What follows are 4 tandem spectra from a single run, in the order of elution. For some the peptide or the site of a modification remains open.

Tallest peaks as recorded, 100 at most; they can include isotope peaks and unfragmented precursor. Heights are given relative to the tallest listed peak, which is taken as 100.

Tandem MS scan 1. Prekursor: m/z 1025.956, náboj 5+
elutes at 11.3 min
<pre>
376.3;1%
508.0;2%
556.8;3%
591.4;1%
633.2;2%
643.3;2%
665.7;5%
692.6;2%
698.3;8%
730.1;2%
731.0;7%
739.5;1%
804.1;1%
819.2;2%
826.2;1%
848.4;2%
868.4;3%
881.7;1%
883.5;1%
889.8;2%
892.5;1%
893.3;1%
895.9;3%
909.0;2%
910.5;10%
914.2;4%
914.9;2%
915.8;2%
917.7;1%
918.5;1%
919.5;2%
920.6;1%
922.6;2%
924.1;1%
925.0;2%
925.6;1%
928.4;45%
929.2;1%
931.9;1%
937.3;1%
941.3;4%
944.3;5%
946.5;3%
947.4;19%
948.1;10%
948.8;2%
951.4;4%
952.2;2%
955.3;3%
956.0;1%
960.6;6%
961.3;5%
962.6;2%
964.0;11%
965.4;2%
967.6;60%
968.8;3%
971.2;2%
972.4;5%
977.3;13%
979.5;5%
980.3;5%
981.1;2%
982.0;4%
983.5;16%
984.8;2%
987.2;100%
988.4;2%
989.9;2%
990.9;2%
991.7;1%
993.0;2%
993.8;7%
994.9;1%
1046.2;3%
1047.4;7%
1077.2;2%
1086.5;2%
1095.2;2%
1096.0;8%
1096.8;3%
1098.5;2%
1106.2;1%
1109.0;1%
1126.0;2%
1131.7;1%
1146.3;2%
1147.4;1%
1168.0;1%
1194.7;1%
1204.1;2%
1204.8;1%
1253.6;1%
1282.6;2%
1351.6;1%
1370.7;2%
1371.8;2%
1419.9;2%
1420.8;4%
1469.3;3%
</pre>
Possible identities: not identified

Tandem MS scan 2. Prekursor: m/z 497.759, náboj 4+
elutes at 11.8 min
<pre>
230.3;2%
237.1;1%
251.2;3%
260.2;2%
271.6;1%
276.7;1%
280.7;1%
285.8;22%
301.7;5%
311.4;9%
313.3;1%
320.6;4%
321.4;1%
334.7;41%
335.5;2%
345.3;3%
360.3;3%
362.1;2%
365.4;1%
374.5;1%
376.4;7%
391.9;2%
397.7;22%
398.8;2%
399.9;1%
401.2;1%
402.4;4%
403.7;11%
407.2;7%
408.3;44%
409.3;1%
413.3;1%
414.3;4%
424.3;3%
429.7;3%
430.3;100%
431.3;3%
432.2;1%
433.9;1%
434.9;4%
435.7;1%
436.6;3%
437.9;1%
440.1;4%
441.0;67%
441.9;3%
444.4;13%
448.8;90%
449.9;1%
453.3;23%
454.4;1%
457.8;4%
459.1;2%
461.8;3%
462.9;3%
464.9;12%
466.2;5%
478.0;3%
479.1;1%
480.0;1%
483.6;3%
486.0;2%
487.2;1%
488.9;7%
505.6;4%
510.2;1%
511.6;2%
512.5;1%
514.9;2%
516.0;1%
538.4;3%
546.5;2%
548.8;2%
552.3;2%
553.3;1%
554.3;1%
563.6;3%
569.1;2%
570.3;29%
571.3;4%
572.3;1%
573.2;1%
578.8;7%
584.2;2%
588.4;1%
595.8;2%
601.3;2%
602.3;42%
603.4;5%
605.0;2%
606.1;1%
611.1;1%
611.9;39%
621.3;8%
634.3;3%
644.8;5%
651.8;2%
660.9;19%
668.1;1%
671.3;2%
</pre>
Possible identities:
* (+229.16)-DRS(+79.97)PPK(+229.16)S(+79.97)PEK(+229.16)	moderate, 75%
Explained peaks: 602.3 -> y3 +PEK(+229.16); 660.9 -> y7++; 441.0 -> y7+++; 345.3 -> b1 +(+229.16)-D; 570.3 -> b3-H3PO4; 285.8 -> b3-H3PO4++; 334.7 -> b3++ or b4-H3PO4++; 611.9 -> y7-H3PO4++ or y6++; 571.3 -> b3-H3PO4 isotope; 603.4 -> y3 isotope

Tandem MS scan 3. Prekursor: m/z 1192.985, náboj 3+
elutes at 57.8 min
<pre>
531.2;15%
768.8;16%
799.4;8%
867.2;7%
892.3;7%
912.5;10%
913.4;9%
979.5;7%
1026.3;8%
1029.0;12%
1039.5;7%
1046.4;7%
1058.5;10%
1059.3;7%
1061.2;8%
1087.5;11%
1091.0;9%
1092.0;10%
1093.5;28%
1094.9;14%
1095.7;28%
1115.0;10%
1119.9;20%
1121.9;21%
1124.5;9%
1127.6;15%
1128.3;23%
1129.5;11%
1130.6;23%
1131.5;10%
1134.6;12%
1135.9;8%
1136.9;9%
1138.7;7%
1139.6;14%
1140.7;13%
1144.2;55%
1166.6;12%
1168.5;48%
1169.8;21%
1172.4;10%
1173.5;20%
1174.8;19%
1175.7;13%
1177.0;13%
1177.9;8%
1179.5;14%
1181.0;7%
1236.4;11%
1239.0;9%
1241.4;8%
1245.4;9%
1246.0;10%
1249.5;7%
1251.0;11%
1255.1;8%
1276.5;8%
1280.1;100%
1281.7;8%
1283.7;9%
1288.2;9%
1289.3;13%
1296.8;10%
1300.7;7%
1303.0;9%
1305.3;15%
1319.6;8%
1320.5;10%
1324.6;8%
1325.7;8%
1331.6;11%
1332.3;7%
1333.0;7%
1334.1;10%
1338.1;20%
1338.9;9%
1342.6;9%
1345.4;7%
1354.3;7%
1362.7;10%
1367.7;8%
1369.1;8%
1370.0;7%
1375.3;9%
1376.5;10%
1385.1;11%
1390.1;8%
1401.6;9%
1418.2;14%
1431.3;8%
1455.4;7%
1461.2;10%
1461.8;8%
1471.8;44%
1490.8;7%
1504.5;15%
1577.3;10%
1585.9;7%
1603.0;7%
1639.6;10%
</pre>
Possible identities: no peptide assigned

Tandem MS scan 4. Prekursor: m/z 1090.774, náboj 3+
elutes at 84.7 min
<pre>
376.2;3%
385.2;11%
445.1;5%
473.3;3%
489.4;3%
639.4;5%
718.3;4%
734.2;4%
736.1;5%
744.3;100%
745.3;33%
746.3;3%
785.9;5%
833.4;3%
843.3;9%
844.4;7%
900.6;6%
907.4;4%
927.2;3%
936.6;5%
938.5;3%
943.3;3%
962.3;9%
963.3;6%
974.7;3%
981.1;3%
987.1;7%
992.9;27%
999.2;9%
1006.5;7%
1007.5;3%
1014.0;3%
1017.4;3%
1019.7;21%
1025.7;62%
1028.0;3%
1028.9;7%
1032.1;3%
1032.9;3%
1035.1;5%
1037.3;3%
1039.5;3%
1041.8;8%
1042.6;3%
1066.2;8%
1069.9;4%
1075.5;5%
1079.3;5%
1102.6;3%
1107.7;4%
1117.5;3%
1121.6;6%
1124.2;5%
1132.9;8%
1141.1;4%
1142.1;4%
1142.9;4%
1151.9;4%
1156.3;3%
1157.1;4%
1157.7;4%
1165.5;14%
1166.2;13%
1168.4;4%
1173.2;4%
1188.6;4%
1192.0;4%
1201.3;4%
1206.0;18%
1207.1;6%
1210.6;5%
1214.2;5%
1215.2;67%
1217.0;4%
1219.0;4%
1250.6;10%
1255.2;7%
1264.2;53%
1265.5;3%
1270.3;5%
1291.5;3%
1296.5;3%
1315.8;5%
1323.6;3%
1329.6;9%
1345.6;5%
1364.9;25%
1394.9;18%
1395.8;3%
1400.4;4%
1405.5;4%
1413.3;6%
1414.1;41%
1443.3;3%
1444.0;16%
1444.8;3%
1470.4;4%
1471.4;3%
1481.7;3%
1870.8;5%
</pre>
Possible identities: no confident match

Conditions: Sample: Homo sapiens. The study examines how short (3 h) amino acid withdrawal remodels the phosphoproteome of cytosolic and nuclear fractions of HEK293T cells. Fractionated samples from fed and starved cells were combined by TMT labelling, enriched for phosphopeptides and split into high-pH fractions. Sample details: strain: HEK293T; material: cells; extract: phosphopeptide enrichment (Fe-NTA); fraction: 2. The digest was prepared with trypsin. Spectra were recorded on Orbitrap Fusion Lumos using CID fragmentation. Low-resolution MS/MS; allow 0.5 m/z on fragment masses.